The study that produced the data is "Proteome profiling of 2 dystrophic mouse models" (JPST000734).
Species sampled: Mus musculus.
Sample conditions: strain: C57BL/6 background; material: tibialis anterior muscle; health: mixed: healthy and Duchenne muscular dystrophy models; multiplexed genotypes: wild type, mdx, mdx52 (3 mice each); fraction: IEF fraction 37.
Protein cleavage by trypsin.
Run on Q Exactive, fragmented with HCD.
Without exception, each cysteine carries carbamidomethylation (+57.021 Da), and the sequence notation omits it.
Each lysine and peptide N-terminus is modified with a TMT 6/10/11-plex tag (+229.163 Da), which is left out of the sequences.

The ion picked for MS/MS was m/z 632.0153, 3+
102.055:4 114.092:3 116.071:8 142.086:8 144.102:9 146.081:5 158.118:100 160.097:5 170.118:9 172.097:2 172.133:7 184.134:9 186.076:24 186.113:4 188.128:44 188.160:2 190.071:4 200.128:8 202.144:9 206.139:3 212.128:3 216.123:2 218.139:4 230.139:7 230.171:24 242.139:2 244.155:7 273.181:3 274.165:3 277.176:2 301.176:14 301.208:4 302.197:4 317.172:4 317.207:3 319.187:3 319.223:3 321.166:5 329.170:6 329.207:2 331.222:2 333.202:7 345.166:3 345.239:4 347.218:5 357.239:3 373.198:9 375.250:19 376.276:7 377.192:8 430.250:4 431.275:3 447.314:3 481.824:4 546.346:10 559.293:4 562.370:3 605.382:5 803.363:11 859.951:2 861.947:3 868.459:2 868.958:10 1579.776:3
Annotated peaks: imm E = 102.06 | tag ion = 230.17 | b1+ = 301.21 | y1+ = 376.28 | b2+ = 430.25 | y2+ = 447.31 | y5++ = 481.82 | y6++ = 546.35 | b3+ = 559.29 | y4+ = 605.38 | b5+ = 803.36
Proposed peptide: AEEEDEKGTAK [fairly confident, 90%]
Chemical formula: C72[13C]12H139N16[15N]3O29; Monoisotopic mass: 1893.0300 Da; Bond coverage: 8 of 10; Protein: Adenylate cyclase type 4 (Adcy4, Q91WF3); Taxon: Mus musculus; Neutral mass: 1893.024 Da; Residues whose order the peaks leave open: E4-D5, G8-T9